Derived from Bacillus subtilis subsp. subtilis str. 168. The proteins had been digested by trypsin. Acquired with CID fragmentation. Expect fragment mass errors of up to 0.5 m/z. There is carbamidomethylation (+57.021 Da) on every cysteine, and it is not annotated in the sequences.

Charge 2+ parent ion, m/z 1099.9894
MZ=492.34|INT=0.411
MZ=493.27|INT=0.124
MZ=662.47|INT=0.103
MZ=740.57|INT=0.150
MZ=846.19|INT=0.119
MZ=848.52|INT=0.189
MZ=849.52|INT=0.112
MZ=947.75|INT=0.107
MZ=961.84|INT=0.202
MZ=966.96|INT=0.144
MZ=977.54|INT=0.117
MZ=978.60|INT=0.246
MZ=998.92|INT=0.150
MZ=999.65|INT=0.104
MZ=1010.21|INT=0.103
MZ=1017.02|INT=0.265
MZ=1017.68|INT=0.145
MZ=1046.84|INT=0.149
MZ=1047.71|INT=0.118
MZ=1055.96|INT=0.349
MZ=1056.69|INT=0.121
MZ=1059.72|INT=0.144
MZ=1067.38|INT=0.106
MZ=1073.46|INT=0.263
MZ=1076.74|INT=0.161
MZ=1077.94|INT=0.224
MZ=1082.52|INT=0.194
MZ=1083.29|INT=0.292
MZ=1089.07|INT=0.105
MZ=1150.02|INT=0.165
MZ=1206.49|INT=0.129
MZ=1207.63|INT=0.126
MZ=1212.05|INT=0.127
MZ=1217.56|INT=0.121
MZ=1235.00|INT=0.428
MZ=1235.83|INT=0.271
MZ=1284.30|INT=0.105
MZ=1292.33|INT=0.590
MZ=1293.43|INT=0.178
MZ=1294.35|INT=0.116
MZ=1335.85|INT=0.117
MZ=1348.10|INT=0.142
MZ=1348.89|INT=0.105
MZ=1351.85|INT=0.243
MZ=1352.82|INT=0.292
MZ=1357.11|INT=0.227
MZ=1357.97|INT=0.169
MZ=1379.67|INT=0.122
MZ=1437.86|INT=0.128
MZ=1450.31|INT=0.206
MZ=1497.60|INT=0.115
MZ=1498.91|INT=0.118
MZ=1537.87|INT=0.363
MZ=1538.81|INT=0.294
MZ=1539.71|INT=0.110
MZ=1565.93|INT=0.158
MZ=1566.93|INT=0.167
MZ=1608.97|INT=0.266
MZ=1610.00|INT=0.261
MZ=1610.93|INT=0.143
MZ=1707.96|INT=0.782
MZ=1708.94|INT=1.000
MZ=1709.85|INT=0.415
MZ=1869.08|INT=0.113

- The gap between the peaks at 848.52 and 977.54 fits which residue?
  Here the gap is 129.02, a match for glutamate (E) with its residue mass of 129.04.

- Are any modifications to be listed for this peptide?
  Modifications to report: none.

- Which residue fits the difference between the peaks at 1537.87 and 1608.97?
  With a residue mass of 71.04, alanine (A) matches the gap of 71.10.

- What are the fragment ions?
  492.34 y4, 493.27 y4 isotope, 662.47 y6, 848.52 y8, 849.52 y8 isotope, 977.54 y9, 1055.96 b18^2, 1076.74 b9-H2O, 1335.85 y12, 1351.85 b11, 1537.87 b13, 1538.81 b13 isotope, 1565.93 y14, 1566.93 y14 isotope, 1608.97 b14, 1610.00 b14 isotope, 1707.96 b15, 1708.94 b15 isotope

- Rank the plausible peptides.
  FIEMIETTEKEGEAVCQNA
Confidence: 99%

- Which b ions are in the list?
  b11, b13, b14, b15 and b18.

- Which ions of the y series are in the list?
  y4, y6, y8, y9, y12 and y14.